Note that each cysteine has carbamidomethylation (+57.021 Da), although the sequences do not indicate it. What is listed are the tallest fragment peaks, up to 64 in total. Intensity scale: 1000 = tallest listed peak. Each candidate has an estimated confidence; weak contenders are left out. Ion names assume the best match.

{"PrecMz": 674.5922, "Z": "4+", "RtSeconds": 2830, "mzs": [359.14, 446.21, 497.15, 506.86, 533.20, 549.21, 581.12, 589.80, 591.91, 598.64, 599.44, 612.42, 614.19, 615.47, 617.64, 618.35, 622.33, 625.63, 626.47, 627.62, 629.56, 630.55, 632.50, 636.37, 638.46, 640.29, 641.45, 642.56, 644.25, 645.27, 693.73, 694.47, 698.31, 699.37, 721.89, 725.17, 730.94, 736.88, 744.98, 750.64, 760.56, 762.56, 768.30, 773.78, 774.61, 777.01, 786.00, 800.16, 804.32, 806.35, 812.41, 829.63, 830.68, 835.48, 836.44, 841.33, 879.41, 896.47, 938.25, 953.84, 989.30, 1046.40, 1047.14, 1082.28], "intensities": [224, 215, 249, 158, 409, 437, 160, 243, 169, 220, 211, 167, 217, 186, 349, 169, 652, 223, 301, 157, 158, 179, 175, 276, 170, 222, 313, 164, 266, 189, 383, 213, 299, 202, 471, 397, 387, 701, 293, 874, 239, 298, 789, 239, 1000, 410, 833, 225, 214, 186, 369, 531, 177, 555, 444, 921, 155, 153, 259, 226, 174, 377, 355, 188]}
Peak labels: [(359.14, "y3 +PSR"), (446.21, "y4 +S"), (533.20, "y5 +S"), (644.25, "y12 2+"), (693.73, "y13 2+ +V"), (750.64, "y14 2+ +L"), (786.00, "y15 2+ +A"), (615.47, "y17 3+ +CI"), (736.88, "y20 3+ +LNH"), (506.86, "b9 2+"), (896.47, "b16 2+"), (953.84, "b17 2+ +D"), (989.30, "b18 2+ +A"), (1046.40, "b19 2+ +D"), (1082.28, "b20 2+ +A"), (721.89, "b20 3+"), (698.31, "b7-NH3 or b19 3+"), (812.41, "y22 3+ or b23 3+"), (841.33, "y23 3+ or b24 3+")]
Leading candidate: SSSILLNHCIALVRPEDADASSPSR (confidence 99%)
Modifications: only the fixed ones; Chemical formula: C112H187N35O40S; Bonds covered: 14 of 24; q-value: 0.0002; Protein's organism: Saccharomyces cerevisiae

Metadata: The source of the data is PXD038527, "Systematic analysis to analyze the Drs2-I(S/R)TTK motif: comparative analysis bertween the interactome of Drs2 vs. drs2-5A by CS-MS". The sample under study is from Saccharomyces cerevisiae. Recorded for this sample: material: cells; treatment: DSSO crosslinking 2.5 mM; extract: GFP-Trap pull-down. Digestion: trypsin. Acquired on LTQ Orbitrap Velos with CID. Fragment tolerance: 0.5 m/z.